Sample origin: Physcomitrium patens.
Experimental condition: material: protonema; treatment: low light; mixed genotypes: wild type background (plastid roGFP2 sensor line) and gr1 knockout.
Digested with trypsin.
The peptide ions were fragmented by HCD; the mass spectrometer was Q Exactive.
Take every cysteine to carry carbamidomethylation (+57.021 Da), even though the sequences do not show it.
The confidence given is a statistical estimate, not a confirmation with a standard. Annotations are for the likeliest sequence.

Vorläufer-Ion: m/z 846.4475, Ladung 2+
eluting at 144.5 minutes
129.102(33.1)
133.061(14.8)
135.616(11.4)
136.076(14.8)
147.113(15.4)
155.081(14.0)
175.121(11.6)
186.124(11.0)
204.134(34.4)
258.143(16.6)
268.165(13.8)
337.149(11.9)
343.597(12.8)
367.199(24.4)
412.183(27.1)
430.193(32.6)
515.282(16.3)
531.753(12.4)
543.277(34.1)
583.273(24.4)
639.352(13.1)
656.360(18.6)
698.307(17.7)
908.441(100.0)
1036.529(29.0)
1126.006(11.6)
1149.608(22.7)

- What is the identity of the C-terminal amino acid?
  Lysine, i.e. K.

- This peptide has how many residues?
  Length: 16 residues.

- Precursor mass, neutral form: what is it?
  By the relation M = (m/z − 1.00728) × 2, M is 1690.880 Da.

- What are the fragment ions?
  129.102 [y1-H2O] | 136.076 [imm. Y] | 147.113 [y1] | 186.124 [y2-H2O] | 204.134 [y2] | 258.143 [b3] | 367.199 [y3] | 412.183 [b5-H2O] | 430.193 [b5] | 515.282 [a6] | 543.277 [b6] | 583.273 [y5] | 656.360 [b7] | 698.307 [y6] | 908.441 [y8] | 1036.529 [y9] | 1149.608 [y10]

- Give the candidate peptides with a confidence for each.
  SGLGDILKPLN(+0.98)SEYGK
P(correct): 98%
Alternatives: nothing close

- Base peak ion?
  For m/z 908.441, the assignment is y8: the last 8 residues (PLNSEYGK), charge 1+.

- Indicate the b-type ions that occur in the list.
  b3, b5, b6 and b7.